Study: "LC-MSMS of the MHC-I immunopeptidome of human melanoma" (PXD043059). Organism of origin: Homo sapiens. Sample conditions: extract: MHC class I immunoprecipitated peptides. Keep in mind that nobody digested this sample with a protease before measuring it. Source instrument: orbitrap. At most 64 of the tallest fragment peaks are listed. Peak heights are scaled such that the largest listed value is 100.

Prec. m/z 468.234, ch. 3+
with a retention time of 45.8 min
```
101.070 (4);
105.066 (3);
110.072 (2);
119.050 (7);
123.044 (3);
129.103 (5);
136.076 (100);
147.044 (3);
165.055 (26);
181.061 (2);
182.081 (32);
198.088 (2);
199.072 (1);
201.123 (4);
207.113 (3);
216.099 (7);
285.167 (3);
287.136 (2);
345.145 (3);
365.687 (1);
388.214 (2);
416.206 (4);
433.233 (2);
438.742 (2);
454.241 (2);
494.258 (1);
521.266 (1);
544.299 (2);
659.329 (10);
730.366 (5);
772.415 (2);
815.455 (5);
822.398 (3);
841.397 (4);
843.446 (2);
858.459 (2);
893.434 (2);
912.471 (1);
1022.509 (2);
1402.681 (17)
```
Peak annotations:
- 101.070: immonium Q
- 136.076: immonium Y
- 182.081: y1+
- 198.088: internal-SQ-H2O
- 201.123: internal-IS
- 216.099: internal-SQ
- 285.167: b2+
- 287.136: internal-SQA
- 345.145: y2+
- 388.214: a3+
- 416.206: b3+
- 494.258: b8++
- 521.266: b9-NH3++
- 544.299: b4+
- 659.329: b5+
- 772.415: b6+
- 1402.681: prec+
Peptide: RQMKDISQAYY
Estimated confidence: confident
Modifications: none
Elemental formula: C61H95N17O19S
Theoretical neutral mass: 1401.6711 Da
Intensity explained: 69%
Backbone bonds with an ion: 8 of 10
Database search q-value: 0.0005
Taxon: Homo sapiens